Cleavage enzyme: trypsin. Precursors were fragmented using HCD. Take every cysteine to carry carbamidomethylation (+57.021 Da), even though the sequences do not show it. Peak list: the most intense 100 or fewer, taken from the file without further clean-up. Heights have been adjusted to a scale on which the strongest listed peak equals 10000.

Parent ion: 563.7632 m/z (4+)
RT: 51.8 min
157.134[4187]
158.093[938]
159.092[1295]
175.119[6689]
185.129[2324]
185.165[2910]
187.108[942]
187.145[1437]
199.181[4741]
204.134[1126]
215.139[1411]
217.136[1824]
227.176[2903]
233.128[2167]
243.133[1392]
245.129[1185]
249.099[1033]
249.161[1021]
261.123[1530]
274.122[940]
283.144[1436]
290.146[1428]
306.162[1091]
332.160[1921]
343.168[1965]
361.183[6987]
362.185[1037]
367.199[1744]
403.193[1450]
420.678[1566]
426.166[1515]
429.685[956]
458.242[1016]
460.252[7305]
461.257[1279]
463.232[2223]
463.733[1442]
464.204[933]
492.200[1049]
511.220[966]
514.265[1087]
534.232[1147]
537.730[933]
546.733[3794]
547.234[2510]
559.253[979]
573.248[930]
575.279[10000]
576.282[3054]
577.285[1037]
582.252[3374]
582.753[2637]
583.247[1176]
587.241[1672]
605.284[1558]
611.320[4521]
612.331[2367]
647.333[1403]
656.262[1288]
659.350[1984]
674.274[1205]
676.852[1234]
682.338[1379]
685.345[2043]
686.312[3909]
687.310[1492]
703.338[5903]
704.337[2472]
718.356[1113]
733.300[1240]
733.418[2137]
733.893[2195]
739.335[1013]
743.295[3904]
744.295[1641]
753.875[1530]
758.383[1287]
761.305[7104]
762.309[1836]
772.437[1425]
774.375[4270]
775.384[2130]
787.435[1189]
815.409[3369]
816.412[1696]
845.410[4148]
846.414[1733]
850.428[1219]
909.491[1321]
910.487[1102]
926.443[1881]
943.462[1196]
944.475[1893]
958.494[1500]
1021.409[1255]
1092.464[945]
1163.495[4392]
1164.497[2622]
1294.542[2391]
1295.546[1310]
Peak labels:
175.12: y1 +R
290.15: y2 +D
361.18: y3 +A
460.25: y4 +V
575.28: y5 +D
703.34: y6 +Q
774.38: y7 +A
845.41: y8 +A
958.49: y9 +L
587.24: b5
674.27: b6 +S
761.31: b7 +S
429.69: b8 2+ +P
511.22: b9 2+ +Y
1092.46: b10 +A
546.73: b10 2+
1163.50: b11 +A
582.25: b11 2+
1294.54: b12 +M
158.09: y1-NH3
686.31: y6-NH3
656.26: b6-H2O
743.30: b7-H2O
420.68: b8-H2O 2+
537.73: b10-H2O 2+
573.25: b11-H2O 2+
559.25: p-H2O 4+
157.13: int. LA-CO
185.13: int. LA
233.13: int. PY-CO
261.12: int. PY
274.12: int. AAM
332.16: int. PYA
362.19: y3 isotope
461.26: y4 isotope
547.23: b10 2+ isotope
576.28: y5 isotope
577.29: y5 2nd isotope
582.75: b11 2+ isotope
687.31: y6-NH3 isotope
704.34: y6 isotope
744.30: b7-H2O isotope
762.31: b7 isotope
775.38: y7 isotope
846.41: y8 isotope
1164.50: b11 isotope
1295.55: b12 isotope
Best match: ADRDESSPYAAMLAAQDVADR
How sure: 99%
Not ruled out: none found
Mods: none
Precursor mass error: +2.7 ppm
Bond coverage: 16 of 20
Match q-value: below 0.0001
Residues whose order the peaks leave open: A1-E5